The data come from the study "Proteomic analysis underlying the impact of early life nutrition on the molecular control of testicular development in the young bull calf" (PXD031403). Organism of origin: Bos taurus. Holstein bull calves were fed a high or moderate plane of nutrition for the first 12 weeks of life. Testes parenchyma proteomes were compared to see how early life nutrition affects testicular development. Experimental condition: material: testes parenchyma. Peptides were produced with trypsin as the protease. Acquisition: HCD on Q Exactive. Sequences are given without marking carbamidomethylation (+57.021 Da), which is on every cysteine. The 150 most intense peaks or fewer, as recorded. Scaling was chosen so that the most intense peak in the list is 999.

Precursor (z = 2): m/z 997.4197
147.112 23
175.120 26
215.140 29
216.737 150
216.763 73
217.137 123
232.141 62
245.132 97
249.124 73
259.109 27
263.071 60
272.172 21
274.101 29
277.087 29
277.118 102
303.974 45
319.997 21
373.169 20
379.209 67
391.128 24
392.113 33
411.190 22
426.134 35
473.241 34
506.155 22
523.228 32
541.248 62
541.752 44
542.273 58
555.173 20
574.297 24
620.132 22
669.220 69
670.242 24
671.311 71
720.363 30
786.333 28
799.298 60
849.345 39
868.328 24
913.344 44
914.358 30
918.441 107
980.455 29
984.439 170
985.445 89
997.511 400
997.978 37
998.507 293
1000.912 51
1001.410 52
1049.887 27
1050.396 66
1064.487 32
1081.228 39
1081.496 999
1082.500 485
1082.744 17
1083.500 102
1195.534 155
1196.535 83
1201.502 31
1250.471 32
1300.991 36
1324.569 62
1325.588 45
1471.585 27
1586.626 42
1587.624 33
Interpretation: MLYDM[+15.9949]ENPPTDEYFGR (99%)
Calculated monoisotopic mass: 1992.8234 Da
Precursor mass error: +0.7 ppm
Share of listed intensity explained: 60%
Backbone bonds with an ion: 13 of 15
Protein's organism: Bos taurus
Stretches of unproven order: M1-L2, P9-T10
Peak identities:
- 175.120: y1
- 217.137: a2
- 232.141: y2
- 245.132: b2
- 263.071: internal-DM[+15.9949]
- 277.087: internal-M[+15.9949]E
- 379.209: y3
- 391.128: internal-M[+15.9949]EN
- 392.113: internal-DM[+15.9949]E
- 411.190: internal-PPTD
- 426.134: internal-YDM[+15.9949]
- 506.155: internal-DM[+15.9949]EN
- 523.228: b4
- 541.248: y9^2+
- 541.752: y9^2+ isotope
- 542.273: y4
- 555.173: internal-YDM[+15.9949]E
- 671.311: y5
- 786.333: y6
- 799.298: b6
- 849.345: b7-CH4SO
- 913.344: b7
- 984.439: y8
- 985.445: y8 isotope
- 1081.496: y9
- 1082.500: y9 isotope
- 1083.500: y9 2nd isotope
- 1195.534: y10
- 1196.535: y10 isotope
- 1324.569: y11
- 1586.626: y13
- 1587.624: y13 isotope